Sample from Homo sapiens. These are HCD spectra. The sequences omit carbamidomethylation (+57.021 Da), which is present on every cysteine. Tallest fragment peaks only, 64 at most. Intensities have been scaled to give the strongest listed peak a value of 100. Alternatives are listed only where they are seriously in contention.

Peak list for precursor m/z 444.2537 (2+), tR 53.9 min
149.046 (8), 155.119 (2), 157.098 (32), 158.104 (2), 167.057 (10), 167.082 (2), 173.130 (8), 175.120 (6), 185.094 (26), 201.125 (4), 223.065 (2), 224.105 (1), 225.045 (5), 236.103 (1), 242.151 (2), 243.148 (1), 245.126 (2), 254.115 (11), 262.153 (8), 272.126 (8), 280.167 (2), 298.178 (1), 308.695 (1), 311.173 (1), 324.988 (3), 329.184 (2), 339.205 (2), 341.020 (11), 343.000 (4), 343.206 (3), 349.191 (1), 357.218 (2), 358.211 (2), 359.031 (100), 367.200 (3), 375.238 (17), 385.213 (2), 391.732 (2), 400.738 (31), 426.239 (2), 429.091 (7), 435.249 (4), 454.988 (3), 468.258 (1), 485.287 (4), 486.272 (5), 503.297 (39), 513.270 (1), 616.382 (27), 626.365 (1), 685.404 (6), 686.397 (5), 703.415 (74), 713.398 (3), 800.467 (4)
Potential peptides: {"SPSLQLSR": "99%"}
Intensity explained: 67%; Protein: Protocadherin alpha-12 (PCDHA12, Q9UN75); Residues: 773-780; Species: Homo sapiens; Observed mass: 886.493 Da; Residues whose order the peaks leave open: none
Identified fragments: 157.10 (a2); 158.10 (a2 13C); 167.08 (b2-H2O); 173.13 (internal SL-CO); 175.12 (y1); 185.09 (b2); 201.13 (internal SL); 242.15 (internal LQ); 243.15 (y4-H2O++); 245.13 (y2-NH3); 254.12 (b3-H2O); 262.15 (y2); 272.13 (b3); 280.17 (internal PSL-H2O); 298.18 (internal PSL); 308.70 (y5++); 311.17 (internal SLQ-H2O); 329.18 (internal SLQ); 343.21 (y6-H2O++); 357.22 (a4); 358.21 (y3-NH3); 367.20 (b4-H2O); 375.24 (y3); 385.21 (b4); 391.73 (y7-H2O++); 400.74 (y7++); 426.24 (internal PSLQ); 435.25 (parent-H2O++); 485.29 (y4-H2O); 486.27 (y4-NH3); 503.30 (y4); 513.27 (b5); 616.38 (y5); 685.40 (y6-H2O); 703.42 (y6); 800.47 (y7)